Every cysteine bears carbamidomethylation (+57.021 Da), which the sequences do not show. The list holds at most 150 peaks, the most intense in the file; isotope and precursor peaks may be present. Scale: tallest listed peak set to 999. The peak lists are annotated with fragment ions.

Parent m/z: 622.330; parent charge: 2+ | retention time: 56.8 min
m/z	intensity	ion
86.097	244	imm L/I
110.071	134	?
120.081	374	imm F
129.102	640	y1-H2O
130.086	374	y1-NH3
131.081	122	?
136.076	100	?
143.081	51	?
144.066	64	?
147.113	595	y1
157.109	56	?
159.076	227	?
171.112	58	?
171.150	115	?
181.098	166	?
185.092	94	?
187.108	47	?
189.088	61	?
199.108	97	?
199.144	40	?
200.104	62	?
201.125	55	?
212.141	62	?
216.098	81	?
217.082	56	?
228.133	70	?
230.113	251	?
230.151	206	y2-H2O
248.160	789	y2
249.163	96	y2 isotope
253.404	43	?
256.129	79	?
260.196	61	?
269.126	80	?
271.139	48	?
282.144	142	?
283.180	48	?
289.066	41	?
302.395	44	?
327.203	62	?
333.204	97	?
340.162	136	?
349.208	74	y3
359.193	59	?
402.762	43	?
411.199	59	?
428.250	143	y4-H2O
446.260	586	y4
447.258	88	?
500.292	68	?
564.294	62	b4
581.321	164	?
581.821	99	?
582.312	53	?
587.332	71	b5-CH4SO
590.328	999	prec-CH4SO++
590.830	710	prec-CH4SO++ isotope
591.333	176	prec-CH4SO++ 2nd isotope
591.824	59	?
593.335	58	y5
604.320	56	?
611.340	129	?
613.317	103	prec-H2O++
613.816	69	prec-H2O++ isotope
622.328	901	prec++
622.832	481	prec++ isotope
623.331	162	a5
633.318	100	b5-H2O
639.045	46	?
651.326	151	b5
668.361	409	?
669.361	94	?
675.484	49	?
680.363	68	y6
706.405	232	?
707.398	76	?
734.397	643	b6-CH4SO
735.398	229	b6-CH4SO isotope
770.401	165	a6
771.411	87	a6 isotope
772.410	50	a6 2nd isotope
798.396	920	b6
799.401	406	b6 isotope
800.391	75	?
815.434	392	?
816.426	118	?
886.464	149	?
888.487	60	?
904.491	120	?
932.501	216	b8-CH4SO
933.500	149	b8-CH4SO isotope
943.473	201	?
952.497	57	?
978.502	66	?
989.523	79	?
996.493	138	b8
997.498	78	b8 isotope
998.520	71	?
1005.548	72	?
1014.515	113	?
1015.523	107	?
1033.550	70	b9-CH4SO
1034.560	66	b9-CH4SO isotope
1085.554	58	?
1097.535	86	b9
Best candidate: RM(ox)FLSFPTTK - very high, 99%
Calculated monoisotopic mass: 1242.6431 Da
Intensity explained: 64%
Order not fixed by the main ion series: R1-L4

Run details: Species of origin: Homo sapiens. Conditions of this sample: material: wound fluid; clinical group: fingertip amputation wound; treatment: silicone finger cap. Peptides were produced with trypsin as the protease. Instrument of acquisition: Q Exactive HF.